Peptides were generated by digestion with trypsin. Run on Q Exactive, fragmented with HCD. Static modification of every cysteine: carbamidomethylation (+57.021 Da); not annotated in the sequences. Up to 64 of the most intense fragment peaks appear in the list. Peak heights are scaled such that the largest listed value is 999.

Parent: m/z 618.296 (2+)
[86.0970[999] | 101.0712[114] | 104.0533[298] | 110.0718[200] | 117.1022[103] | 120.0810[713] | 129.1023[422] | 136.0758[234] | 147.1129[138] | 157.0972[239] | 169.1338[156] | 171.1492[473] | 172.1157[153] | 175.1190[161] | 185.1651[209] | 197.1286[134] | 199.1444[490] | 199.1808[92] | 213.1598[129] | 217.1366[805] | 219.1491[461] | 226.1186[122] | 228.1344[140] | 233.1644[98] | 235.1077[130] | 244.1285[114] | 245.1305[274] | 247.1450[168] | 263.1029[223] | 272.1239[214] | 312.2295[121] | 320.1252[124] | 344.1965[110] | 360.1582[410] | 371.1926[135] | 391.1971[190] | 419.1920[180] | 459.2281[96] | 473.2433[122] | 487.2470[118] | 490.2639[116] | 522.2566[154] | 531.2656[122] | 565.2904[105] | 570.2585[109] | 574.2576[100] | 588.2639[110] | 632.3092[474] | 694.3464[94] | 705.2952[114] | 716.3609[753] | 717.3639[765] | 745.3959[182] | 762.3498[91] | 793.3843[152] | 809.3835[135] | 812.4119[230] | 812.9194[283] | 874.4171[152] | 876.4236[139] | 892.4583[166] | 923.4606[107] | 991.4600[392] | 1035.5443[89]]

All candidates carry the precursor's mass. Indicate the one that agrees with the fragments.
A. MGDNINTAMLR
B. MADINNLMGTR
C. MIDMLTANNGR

The answer is C, MIDMLTANNGR.

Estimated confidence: 0.99
Peak labels: 175.1190 y1 | 531.2656 y5 | 632.3092 y6 | 745.3959 y7 | 876.4236 y8 | 991.4600 y9 | 245.1305 b2 | 360.1582 b3 | 217.1366 a2 | 473.2433 int. IDML | 86.0970 imm L/I | 104.0533 imm M